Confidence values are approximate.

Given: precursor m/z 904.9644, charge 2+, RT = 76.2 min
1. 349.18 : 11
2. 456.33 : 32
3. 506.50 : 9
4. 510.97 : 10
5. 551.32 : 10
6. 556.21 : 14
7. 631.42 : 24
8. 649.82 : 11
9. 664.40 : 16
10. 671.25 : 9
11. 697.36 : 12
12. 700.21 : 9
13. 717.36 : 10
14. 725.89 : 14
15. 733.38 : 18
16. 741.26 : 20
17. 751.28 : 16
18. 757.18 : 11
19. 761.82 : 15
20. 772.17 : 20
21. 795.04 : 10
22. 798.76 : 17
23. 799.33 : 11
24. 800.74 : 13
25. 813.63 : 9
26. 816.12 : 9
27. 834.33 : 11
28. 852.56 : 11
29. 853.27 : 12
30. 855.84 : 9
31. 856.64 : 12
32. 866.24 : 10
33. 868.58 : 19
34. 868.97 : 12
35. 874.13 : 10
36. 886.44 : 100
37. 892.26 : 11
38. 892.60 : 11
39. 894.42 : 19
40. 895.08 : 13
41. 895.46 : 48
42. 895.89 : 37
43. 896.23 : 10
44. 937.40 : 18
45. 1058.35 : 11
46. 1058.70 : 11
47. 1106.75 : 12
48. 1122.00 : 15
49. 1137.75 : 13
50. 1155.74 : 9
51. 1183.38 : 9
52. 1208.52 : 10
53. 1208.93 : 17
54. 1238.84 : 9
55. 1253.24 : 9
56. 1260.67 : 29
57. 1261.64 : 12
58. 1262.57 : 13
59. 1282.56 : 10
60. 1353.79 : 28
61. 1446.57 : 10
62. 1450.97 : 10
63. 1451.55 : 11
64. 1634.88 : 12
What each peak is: 456.33 y4; 664.40 y6 +HA; 894.42 y8 +TE; 1208.93 y11 +SQV; 855.84 y15++; 1282.56 b11; 1353.79 b12 +A; 1634.88 b15 +PAL; 799.33 b7-NH3; 895.46 prec-H2O++
Rank 1: VVEWSSQVTEHAPALR (confidence 99%)
Modified residues: none
Molecular formula: C80H125N23O25
Calculated mass: 1807.9217 Da
Precursor mass error: -4.1 ppm
Backbone bonds with an ion: 7 of 15
From protein: Uncharacterized protein (AB1Y20_012749, A0AB34IIR4)
Protein's organism: Prymnesium parvum
Neutral mass: 1807.914 Da

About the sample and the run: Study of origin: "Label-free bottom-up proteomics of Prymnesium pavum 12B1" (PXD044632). The material is from Prymnesium parvum. Experimental condition: strain: 12B1; material: lyophilized cell pellet; extract: tryptic peptides (urea/SDS lysate). The enzyme used for digestion was trypsin. MS/MS on Orbitrap Fusion, fragmentation by CID. Fragments were measured at unit resolution, so match them within 0.5 m/z.